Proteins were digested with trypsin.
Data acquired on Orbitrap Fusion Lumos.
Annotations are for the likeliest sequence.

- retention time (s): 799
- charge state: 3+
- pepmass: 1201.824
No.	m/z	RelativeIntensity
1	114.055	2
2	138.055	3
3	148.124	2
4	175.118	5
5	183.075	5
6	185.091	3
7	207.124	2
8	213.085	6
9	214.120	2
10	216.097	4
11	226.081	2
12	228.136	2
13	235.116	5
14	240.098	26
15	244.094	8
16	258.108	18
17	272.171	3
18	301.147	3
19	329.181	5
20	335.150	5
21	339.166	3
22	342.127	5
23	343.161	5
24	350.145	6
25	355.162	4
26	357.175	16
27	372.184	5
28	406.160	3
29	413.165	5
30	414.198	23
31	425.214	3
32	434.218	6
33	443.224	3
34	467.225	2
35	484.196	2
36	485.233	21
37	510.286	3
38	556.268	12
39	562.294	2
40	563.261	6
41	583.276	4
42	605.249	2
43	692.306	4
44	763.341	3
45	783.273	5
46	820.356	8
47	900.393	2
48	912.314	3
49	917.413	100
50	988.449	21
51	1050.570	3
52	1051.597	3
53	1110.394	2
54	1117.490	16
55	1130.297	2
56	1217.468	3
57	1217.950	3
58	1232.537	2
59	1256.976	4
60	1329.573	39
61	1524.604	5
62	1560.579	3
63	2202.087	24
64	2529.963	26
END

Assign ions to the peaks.
  175.118 y1 +R
  335.150 y2 +C(+57.02)
  434.218 y3 +V
  563.261 y4 +E
  692.306 y5 +E
  763.341 y6 +A
  820.356 y7 +G
  917.413 y8 +P
  988.449 y9 +A
  1117.490 y10 +E
  1232.537 y11 +D
  1329.573 y12 +P
  2529.963 y22
  1524.604 y26 2+
  114.055 b1 +(+42.01)-A
  258.108 b3 +SG
  357.175 b4 +V
  414.198 b5 +G
  485.233 b6 +A
  556.268 b7 +A
  900.393 y8-NH3
  1256.976 y22-NH3 2+
  183.075 b2-H2O
  240.098 b3-H2O
  339.166 b4-H2O
  467.225 b6-H2O
  329.181 a4
  185.091 internal PD-CO
  207.124 internal PH-CO
  213.085 internal PD
  214.120 internal GVG
  228.136 internal VGA
  235.116 internal PH
  342.127 internal EPD
  350.145 internal PHD
  355.162 internal EAPG
  406.160 internal FEE
  413.165 internal PDEA

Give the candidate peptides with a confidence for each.
(+42.01)-ASGVGAAFEELPHDGTC(+57.02)DEC(+57.02)EPDEAPGAEEVC(+57.02)R (confidence 99%)

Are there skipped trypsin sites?
Missed sites: 0.